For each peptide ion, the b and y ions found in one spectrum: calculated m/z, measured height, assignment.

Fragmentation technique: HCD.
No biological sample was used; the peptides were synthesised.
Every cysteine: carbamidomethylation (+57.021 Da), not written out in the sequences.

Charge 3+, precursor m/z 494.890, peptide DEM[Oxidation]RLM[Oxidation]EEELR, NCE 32
175.119 35 y1
245.077 38 b2
273.648 1 y4++
274.610 12 b4++
288.203 78 y2
331.152 4 b5++
392.112 3 b3
404.670 4 b6++
411.687 5 y6++
417.246 54 y3
468.229 6 y7++
469.191 1 b7++
546.279 100 y8++
546.288 100 y4
548.213 21 b4
619.797 91 y9++
661.297 14 b5
675.331 74 y5
684.318 7 y10++
808.333 3 b6
822.366 18 y6
935.450 4 y7
937.375 2 b7

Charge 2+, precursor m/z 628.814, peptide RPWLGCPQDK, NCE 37
147.113 35 y1
254.161 15 b2
262.140 43 y2
305.677 3 b5++
385.692 4 b6++
390.198 5 y3
440.240 11 b3
487.251 31 y4
553.325 19 b4
610.346 52 b5
647.282 2 y5
704.303 7 y6
770.377 100 b6
817.387 5 y7
867.429 9 b7
995.488 16 b8
1003.467 1 y8
1100.519 4 y9
1110.515 27 b9

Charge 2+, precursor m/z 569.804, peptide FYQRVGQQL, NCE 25
132.102 6 y1
260.160 35 y2
311.139 44 b2
376.198 1 b6++
388.219 4 y3
414.738 8 y7++
439.198 10 b3
440.227 20 b7++
445.241 10 y4
496.270 21 y8++
504.257 75 b8++
544.309 13 y5
595.299 35 b4
694.367 43 b5
700.410 33 y6
751.389 18 b6
828.469 100 y7
879.447 64 b7
991.532 14 y8
1007.506 12 b8

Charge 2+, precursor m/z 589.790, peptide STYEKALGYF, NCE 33
166.086 100 y1
189.087 27 b2
329.150 18 y2
352.150 4 b3
386.171 3 y3
481.193 8 b4
570.292 3 y5
609.288 4 b5
680.325 18 b6
698.387 22 y6
793.409 8 b7
827.430 22 y7
850.430 23 b8
990.493 25 y8
1013.494 10 b9

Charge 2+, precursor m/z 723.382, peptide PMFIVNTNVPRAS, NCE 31
106.050 1 y1
229.101 86 b2
333.188 3 y3
376.169 100 b3
430.241 53 y4
479.259 1 y9++
489.253 35 b4
529.309 9 y5
588.321 11 b5
635.342 1 b11++
643.352 16 y6
670.861 1 b12++
702.364 3 b6
744.400 22 y7
803.412 1 b7
858.443 73 y8
917.455 1 b8
957.511 81 y9
1016.523 3 b9
1070.595 32 y10
1217.664 42 y11
1348.704 8 y12

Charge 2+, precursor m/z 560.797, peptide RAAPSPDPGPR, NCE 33
175.119 1 y1
272.172 1 y2
299.183 1 b3
426.246 100 y4
695.347 80 b7
822.410 1 y8
849.421 1 b9
893.448 1 y9
964.485 1 y10

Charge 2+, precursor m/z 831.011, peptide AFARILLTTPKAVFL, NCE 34
132.102 1 y1
219.113 5 b2
279.170 14 y2
290.150 1 b3
378.239 1 y3
393.255 2 b7++
443.779 2 b8++
446.251 7 b4
449.276 1 y4
542.829 1 b10++
559.335 5 b5
577.371 1 y5
606.877 2 b11++
642.395 89 b12++
672.419 16 b6
674.424 9 y6
691.930 24 b13++
765.464 2 b14++
775.471 1 y7
785.503 23 b7
886.551 22 b8
987.599 100 b9
1102.687 12 y10
1212.746 10 b11
1283.783 4 b12
1382.852 2 b13

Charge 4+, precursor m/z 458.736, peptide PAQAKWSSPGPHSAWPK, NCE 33
147.113 44 y1
169.097 27 b2
244.166 100 y2
251.145 9 y4++
297.156 44 b3
363.190 7 y6++
368.193 29 b4
411.716 14 y7++
428.719 13 b8++
430.245 13 y3
440.227 19 y8++
444.555 9 b13+++
468.234 8 b14+++
488.754 97 y9++
496.288 9 b5
505.756 11 b10++
530.260 8 b15+++
532.270 22 y10++
575.786 16 y11++
578.962 26 y16+++
588.314 33 y5
668.825 10 y12++
701.847 14 b14++
725.373 12 y6
732.873 7 y13++
769.399 8 b7
822.426 9 y7
856.431 9 b8
879.447 12 y8
976.500 16 y9

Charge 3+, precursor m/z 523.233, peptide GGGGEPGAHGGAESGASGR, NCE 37
115.050 25 b2
172.072 12 b3
175.119 4 y1
195.608 1 y4++
224.119 1 y5++
229.093 11 b4
232.140 3 y2
267.635 1 y6++
319.172 10 y3
332.156 1 y7++
358.136 4 b5
360.657 1 b9++
390.210 6 y4
447.231 16 y5
453.197 1 b12++
455.188 1 b6
493.226 50 y11++
512.210 1 b7
528.745 8 y12++
534.263 24 y6
557.255 13 y13++
583.247 1 b8
605.782 100 y14++
663.306 9 y7
670.303 1 y15++
698.814 2 y16++
720.306 1 b9
727.324 4 y17++
734.343 5 y8
777.327 1 b10
791.364 16 y9
834.349 1 b11
848.386 55 y10
905.386 1 b12
985.445 7 y11
1034.429 1 b13
1056.482 1 y12
1113.503 3 y13
1210.556 1 y14

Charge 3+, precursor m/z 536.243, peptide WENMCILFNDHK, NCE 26
147.113 5 y1
257.124 1 y4++
284.172 18 y2
316.129 12 b2
330.659 12 y5++
387.201 16 y6++
399.199 5 y3
430.172 7 b3
443.743 3 y7++
513.242 26 y4
523.758 9 y8++
561.213 12 b4
589.278 9 y9++
646.300 33 y10++
660.310 100 y5
710.821 29 y11++
721.243 20 b5
730.808 4 b11++
773.394 70 y6
834.327 11 b6
886.478 17 y7
947.411 2 b7
1046.509 17 y8
1177.549 1 y9

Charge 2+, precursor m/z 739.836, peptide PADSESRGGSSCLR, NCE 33
169.097 4 b2
175.119 17 y1
284.124 5 b3
490.241 29 y9++
554.762 4 y10++
587.231 3 b6
596.238 4 b12++
598.278 100 y11++
655.791 8 y12++
691.310 4 y13++
736.341 15 y7
743.332 5 b7
1304.554 7 b13

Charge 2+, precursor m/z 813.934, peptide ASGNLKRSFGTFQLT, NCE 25
120.066 3 y1
159.076 3 b2
233.150 5 y2
330.141 5 b4
361.208 6 y3
443.225 7 b5
508.277 3 y4
560.299 2 b11++
571.320 2 b6
592.825 1 y10++
609.324 1 y5
633.833 9 b12++
649.367 2 y11++
666.346 3 y6
697.862 74 b13++
706.388 2 y12++
727.421 5 b7
734.899 6 y13++
754.404 100 b14++
778.415 4 y14++
900.446 1 y8
961.521 7 b9
1018.543 3 b10
1056.547 5 y9
1119.591 4 b11
1184.642 4 y10
1266.659 8 b12
1297.726 1 y11
1394.718 4 b13